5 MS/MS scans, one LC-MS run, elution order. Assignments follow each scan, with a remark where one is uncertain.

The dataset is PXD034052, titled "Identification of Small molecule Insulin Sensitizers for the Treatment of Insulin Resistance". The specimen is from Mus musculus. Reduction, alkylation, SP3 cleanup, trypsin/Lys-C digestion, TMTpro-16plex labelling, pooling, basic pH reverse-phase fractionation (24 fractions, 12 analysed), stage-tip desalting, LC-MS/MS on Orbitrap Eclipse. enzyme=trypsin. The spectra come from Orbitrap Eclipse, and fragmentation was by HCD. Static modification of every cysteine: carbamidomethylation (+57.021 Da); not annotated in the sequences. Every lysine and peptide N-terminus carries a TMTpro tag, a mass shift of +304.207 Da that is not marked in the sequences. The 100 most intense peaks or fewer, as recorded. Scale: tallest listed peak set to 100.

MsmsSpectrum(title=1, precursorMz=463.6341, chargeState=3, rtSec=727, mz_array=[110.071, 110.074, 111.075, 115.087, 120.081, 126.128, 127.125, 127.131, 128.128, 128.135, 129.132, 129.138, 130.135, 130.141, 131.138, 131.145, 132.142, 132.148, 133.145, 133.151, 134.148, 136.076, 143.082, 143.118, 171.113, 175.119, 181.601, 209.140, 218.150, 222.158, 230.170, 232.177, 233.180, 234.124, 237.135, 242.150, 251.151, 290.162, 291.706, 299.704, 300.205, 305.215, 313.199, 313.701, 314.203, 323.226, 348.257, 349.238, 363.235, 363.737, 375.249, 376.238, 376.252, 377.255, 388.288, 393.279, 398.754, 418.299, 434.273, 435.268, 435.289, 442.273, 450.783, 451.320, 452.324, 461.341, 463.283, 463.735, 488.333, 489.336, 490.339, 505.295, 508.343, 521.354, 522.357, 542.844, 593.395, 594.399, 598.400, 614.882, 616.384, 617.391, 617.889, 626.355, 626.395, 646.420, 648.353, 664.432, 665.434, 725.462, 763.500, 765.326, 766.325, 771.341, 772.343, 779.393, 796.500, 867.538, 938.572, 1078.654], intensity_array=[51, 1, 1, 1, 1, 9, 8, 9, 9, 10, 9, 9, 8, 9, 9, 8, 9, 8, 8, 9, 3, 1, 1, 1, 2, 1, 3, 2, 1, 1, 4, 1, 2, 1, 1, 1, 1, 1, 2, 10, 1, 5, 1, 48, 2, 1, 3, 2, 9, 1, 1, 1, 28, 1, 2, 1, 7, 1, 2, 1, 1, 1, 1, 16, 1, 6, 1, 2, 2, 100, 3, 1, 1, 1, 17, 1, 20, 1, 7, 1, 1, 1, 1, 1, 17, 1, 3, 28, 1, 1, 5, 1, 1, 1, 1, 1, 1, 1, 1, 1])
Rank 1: ALHVAAAK [99%]
Monoisotopic mass: 1387.8797 Da; Bonds covered: 7 of 7; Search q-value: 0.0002; Specificity: one end was not made by the enzyme
Peak assignments: y1 (451.320), y2 (522.357), y3 (593.395), y4 (664.432), y5 (763.500), y6^2+ (450.783), b1 (376.252), b2 (489.336), b3 (626.395), b3^2+ (313.701), b4 (725.462), b4^2+ (363.235), b5 (796.500), b5^2+ (398.754), b6 (867.538), b6^2+ (434.273), b7 (938.572), y4-H2O (646.420), y6-NH3^2+ (442.273), a1 (348.257), a2 (461.341), a3 (598.400), internal AA-CO (115.087), internal AA (143.082), internal VA-CO (143.118), internal VA (171.113), internal HV-CO (209.140), internal HV (237.135), internal VAA (242.150), internal LH (251.151), imm. H (110.071), intact tag (305.215), reporter (126.128), reporter (127.125), reporter (127.131), reporter (128.128), reporter (128.135), reporter (129.132), reporter (129.138), reporter (130.135), reporter (130.141), reporter (131.138), reporter (131.145), reporter (132.142), reporter (132.148), reporter (133.145), reporter (133.151), reporter (134.148), imm. H 13C (111.075), b3^2+ 13C (314.203), b4^2+ 13C (363.737), b1 13C (377.255), y1 13C (452.324), b2 13C (490.339), y3 13C (594.399), y4 13C (665.434)

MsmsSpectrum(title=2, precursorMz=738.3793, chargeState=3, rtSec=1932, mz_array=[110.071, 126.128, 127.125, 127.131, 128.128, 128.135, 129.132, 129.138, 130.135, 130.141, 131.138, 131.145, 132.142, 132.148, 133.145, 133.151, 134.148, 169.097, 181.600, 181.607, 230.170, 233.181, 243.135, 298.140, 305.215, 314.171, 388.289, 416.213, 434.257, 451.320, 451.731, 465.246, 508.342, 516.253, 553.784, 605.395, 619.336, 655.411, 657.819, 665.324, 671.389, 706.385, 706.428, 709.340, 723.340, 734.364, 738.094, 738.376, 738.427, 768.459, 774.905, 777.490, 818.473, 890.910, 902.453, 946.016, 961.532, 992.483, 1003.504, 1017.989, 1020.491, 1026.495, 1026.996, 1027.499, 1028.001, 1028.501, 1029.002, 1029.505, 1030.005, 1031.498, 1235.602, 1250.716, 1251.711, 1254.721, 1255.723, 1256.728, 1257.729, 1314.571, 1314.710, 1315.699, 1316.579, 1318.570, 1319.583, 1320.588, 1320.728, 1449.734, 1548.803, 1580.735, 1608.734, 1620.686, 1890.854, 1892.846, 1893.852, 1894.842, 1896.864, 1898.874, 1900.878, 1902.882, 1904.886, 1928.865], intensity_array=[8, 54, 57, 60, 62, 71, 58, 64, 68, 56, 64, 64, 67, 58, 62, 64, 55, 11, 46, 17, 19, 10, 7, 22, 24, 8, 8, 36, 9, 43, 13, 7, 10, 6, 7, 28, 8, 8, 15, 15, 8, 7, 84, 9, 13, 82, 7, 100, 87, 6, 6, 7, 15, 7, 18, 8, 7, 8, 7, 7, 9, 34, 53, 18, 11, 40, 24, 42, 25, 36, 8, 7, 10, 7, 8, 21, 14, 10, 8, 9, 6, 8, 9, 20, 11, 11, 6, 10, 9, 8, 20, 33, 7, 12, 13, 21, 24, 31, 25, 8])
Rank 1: CAEVTLEGQMYPGK and a sodium ion in place of a proton (+21.982 Da), position not fixed by the fragments [40%]
Peak assignments: y1 (451.320), y2 (508.342), y3 (605.395), y4 (768.459), y8 (1235.602), y10 (1449.734), y11 (1548.803), y11^2+ (774.905), b1 (465.246), b3 (665.324), b11 (1608.734), a11 (1580.735), precursor^3+ (738.376), intact tag (305.215), reporter (126.128), reporter (127.125), reporter (127.131), reporter (128.128), reporter (128.135), reporter (129.132), reporter (129.138), reporter (130.135), reporter (130.141), reporter (131.138), reporter (131.145), reporter (132.142), reporter (132.148), reporter (133.145), reporter (133.151), reporter (134.148)

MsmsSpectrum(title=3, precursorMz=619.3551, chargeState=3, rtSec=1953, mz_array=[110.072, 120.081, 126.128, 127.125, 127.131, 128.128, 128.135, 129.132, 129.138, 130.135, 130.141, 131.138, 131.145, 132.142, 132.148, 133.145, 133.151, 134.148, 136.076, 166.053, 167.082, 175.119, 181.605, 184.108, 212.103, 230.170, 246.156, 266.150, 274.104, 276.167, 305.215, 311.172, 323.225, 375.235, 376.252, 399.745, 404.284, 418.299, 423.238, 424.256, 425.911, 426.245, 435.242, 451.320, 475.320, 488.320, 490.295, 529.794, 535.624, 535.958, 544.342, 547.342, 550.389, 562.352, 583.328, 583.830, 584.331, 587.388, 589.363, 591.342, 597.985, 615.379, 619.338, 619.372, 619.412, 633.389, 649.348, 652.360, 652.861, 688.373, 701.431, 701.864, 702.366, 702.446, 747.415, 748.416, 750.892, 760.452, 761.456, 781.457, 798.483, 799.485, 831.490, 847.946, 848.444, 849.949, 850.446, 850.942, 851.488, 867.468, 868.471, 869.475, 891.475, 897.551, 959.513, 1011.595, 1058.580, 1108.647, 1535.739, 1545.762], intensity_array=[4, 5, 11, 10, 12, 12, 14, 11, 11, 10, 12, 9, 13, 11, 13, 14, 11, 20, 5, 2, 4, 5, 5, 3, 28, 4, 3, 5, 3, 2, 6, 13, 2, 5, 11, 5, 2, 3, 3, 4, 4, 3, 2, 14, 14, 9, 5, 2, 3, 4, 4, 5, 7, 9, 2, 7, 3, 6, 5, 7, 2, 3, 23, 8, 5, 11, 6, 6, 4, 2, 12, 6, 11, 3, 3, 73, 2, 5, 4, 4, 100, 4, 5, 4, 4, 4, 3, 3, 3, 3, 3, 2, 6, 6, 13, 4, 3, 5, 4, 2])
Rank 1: AVSADPNVPNVIVTR [99%]
Monoisotopic mass: 1855.0488 Da; Bonds covered: 14 of 14; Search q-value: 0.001; From protein: Rho GDP-dissociation inhibitor 1 (Arhgdia, Q99PT1); Specificity: one end was not made by the enzyme
Peak assignments: y1 (175.119), y2 (276.167), y3 (375.235), y4 (488.320), y5 (587.388), y6 (701.431), y7 (798.483), y7^2+ (399.745), y8 (897.551), y9 (1011.595), y10 (1108.647), b1 (376.252), b2 (475.320), b3 (562.352), b4 (633.389), b5 (748.416), b7 (959.513), b8 (1058.580), y7-NH3 (781.457), b3-H2O (544.342), b4-H2O (615.379), internal PN-CO (184.108), internal PN (212.103), internal SAD (274.104), internal PNV (311.172), internal PNVI (424.256), intact tag (305.215), reporter (126.128), reporter (127.125), reporter (127.131), reporter (128.128), reporter (128.135), reporter (129.132), reporter (129.138), reporter (130.135), reporter (130.141), reporter (131.138), reporter (131.145), reporter (132.142), reporter (132.148), reporter (133.145), reporter (133.151), reporter (134.148), y7 13C (799.485)

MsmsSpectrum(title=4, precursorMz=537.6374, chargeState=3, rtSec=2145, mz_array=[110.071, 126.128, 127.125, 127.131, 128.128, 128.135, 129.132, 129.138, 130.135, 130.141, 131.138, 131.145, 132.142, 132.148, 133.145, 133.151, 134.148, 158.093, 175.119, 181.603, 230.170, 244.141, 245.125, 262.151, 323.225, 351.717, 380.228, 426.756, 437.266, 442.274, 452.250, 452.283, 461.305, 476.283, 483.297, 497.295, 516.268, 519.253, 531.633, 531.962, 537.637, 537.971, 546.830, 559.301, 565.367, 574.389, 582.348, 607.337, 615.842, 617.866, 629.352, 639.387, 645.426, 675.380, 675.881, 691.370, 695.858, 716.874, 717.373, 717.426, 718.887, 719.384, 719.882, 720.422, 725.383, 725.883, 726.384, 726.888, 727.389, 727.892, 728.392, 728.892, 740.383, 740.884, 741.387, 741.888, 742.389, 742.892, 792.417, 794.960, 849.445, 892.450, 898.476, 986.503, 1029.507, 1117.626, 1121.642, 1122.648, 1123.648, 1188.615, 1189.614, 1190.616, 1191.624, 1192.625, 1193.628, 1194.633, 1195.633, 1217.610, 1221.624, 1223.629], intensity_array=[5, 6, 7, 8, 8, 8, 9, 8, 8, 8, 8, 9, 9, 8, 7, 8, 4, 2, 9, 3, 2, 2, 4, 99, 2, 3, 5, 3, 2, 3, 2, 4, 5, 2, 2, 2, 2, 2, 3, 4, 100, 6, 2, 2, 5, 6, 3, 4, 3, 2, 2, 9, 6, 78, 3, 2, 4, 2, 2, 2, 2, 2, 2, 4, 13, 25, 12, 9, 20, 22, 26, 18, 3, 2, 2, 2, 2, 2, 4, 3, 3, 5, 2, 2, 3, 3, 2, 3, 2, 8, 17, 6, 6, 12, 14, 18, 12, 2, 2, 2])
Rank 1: no peptide assigned

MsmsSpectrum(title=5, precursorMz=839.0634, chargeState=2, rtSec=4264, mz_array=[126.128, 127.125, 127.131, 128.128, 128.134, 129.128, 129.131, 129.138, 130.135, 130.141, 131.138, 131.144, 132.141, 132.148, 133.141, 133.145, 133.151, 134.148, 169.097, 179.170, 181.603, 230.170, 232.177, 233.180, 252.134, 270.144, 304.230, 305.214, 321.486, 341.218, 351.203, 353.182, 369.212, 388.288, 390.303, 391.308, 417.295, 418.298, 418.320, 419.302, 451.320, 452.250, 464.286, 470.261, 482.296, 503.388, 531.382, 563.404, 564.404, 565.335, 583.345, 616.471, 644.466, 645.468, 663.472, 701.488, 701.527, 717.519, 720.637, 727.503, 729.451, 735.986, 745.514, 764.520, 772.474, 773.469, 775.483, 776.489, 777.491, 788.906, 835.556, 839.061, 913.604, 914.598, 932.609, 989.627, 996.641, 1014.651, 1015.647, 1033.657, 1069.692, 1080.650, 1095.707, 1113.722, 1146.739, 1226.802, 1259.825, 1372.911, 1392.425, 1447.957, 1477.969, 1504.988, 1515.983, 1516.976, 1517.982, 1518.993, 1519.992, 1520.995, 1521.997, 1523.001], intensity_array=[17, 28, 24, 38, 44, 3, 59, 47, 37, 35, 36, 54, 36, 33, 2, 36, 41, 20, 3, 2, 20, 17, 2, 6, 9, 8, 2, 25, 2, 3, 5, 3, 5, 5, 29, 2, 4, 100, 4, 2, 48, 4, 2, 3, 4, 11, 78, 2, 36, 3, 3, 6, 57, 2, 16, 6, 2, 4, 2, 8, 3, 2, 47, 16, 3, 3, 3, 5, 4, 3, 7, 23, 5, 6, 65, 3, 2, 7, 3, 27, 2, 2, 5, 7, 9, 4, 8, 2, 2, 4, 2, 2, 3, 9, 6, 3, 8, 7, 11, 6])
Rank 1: LIITPATVLK [99%]
Monoisotopic mass: 1676.1097 Da; Bonds covered: 9 of 9; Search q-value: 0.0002; From protein: Branched-chain-amino-acid aminotransferase, cytosolic (Bcat1, P24288); Specificity: one end was not made by the enzyme
Peak assignments: y1 (451.320), y2 (564.404), y3 (663.472), y4 (764.520), y5 (835.556), y6 (932.609), y7 (1033.657), y8 (1146.739), y9 (1259.825), b1 (418.298), b2 (531.382), b3 (644.466), b4 (745.514), b6 (913.604), b7 (1014.651), b8 (1113.722), b9 (1226.802), y6-H2O (914.598), b4-H2O (727.503), b7-H2O (996.641), b8-H2O (1095.707), a1 (390.303), a2 (503.388), a3 (616.471), a4 (717.519), precursor^2+ (839.061), internal PA (169.097), internal TPA-H2O (252.134), internal TPA (270.144), internal PATV (369.212), internal PATVL (482.296), intact tag (305.214), reporter (126.128), reporter (127.125), reporter (127.131), reporter (128.128), reporter (128.134), reporter (129.128), reporter (129.131), reporter (129.138), reporter (130.135), reporter (130.141), reporter (131.138), reporter (131.144), reporter (132.141), reporter (132.148), reporter (133.141), reporter (133.145), reporter (133.151), reporter (134.148), a1 13C (391.308), b1 13C (419.302), b3 13C (645.468), b7 13C (1015.647)